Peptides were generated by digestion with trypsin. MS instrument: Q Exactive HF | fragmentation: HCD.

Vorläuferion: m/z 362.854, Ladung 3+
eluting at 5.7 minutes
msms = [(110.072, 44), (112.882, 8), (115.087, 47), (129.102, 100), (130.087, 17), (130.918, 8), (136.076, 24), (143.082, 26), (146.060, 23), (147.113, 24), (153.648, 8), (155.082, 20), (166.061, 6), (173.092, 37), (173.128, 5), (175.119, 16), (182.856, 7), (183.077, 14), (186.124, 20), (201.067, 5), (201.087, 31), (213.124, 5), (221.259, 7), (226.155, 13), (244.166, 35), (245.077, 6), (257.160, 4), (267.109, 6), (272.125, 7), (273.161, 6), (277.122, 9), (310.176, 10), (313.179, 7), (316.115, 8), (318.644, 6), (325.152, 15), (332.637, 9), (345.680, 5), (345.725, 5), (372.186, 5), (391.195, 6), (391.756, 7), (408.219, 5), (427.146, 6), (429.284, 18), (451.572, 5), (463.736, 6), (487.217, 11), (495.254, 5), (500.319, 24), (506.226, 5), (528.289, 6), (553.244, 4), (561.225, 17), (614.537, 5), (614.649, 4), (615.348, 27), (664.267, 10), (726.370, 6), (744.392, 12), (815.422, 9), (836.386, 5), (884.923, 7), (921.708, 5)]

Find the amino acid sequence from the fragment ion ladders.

Precursor (3+) at m/z 362.854: neutral mass 1085.540 Da.

y-ion series, C-terminus onward, starting at 19.018 (water plus a proton):
y1 147.113: +128.095 = K
y2 244.166: +97.053 = P
y4 429.284: +185.118 = a mass that would fit G + K
y5 500.319: +71.035 = A
y6 615.348: +115.029 = D
y7 744.392: +129.044 = E
y8 815.422: +71.030 = A
Difference between MH+ and the last y ion: 271.13 = a mass that would fit D + R

b series, reading in from the N-terminus, initial value a proton (1.007):
b2 143.082: +142.075 = tentatively A + A
b3 272.125: +129.043 = E

Putting the steps together: {142.075}EAEDA{185.118}PK. This is not a full sequence.

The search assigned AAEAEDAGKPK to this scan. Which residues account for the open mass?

AA weighs 142.074, for the gap of 142.075.
GK weighs 185.116, for the gap of 185.118.
Its calculated mass is 1085.535 Da, and the precursor gives 1085.540.

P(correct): 0.99
Peak assignments: y1-H2O 129.102 | a2 115.087 | y2 244.166 | y6 615.348 | b2 143.082 | y1 147.113 | y5 500.319 | y4 429.284 | y1-NH3 130.087 | b4-H2O 325.152 | y2-H2O 226.155 | y7 744.392 | y8 815.422 | internal AED 316.115 | b3 272.125 | y9-H2O^2 463.736 | internal DAGK 372.186 | y8^2 408.219 | internal AGK 257.160